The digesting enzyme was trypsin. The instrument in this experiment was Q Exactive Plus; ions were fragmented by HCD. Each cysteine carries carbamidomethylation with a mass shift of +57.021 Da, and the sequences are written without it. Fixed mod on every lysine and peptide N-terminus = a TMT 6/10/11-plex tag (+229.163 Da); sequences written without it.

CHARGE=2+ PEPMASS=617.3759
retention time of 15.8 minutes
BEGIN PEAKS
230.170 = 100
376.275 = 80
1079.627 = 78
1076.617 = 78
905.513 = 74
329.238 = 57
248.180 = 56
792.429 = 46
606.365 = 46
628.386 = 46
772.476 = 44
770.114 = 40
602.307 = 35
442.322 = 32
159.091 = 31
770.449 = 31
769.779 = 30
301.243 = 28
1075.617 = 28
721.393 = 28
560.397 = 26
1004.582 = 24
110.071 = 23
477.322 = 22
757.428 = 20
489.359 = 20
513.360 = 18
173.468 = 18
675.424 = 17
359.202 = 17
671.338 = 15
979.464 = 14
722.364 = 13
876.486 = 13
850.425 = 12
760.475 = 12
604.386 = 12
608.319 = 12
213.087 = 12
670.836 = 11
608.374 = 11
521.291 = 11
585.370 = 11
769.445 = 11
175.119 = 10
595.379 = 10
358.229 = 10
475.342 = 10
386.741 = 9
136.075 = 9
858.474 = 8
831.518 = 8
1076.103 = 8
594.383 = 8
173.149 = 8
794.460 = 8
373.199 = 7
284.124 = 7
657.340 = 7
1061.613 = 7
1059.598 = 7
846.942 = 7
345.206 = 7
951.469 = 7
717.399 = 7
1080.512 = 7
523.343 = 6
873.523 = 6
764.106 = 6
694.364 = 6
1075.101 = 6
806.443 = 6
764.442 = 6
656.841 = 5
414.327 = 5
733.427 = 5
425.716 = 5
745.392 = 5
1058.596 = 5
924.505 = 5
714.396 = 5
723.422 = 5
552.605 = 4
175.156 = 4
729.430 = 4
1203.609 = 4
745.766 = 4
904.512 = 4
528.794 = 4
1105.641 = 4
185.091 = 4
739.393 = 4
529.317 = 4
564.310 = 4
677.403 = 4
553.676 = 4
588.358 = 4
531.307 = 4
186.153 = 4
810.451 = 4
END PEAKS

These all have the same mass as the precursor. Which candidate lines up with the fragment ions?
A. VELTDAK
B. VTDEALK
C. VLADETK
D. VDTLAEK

Which one? C, VLADETK. Matches among the b and y ions: 4 for A, 7 for B, 12 for C and 5 for D.

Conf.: 0.99
Assignments:
230.17  tag ion
376.28  y1
905.51  y6
329.24  b1
792.43  y5
606.37  y3
628.39  b4
442.32  b2
301.24  a1
721.39  y4
477.32  y2
757.43  b5
513.36  b3
608.37  p-18^2
858.47  b6
414.33  a2
729.43  a5
588.36  y3-18
Further peaks fit a co-eluting peptide: QYSNQETPDALK/3 at m/z 618.00, with y2 489.36, b2 521.29, y3 560.40, b3 608.32, y4 675.42, b4 722.36, y5 772.48, b5 850.43, y6 873.52, b6 979.46, b7 1080.51